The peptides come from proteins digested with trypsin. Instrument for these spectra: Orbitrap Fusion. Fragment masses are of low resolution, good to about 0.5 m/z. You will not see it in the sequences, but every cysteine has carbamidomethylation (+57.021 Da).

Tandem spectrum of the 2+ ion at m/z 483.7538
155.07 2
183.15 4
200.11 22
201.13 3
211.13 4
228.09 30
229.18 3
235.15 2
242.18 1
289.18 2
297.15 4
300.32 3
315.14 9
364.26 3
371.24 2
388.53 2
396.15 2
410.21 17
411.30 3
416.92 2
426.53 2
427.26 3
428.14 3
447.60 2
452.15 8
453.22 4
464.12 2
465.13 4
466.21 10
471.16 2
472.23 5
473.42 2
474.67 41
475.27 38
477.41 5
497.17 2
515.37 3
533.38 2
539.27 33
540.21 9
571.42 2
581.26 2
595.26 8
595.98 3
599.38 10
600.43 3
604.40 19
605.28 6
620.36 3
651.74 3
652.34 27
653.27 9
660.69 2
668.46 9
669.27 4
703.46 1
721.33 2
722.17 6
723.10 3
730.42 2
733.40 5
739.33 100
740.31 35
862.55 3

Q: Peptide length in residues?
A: Peptide length = 8 residues.

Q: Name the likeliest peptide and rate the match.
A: NLSISYNR 99%

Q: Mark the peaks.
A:
200.11,a2
211.13,b2-17
228.09,b2
289.18,y2
297.15,b3-18
315.14,b3
410.21,b4-18
452.15,y3
474.67,prec-18^2
497.17,b5-18
515.37,b5
539.27,y4
540.21,y4+i
652.34,y5
653.27,y5+i
721.33,y6-18
739.33,y6
740.31,y6+i

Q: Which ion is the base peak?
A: m/z 739.33 = y6; the last 6 residues (SISYNR), charge 1+.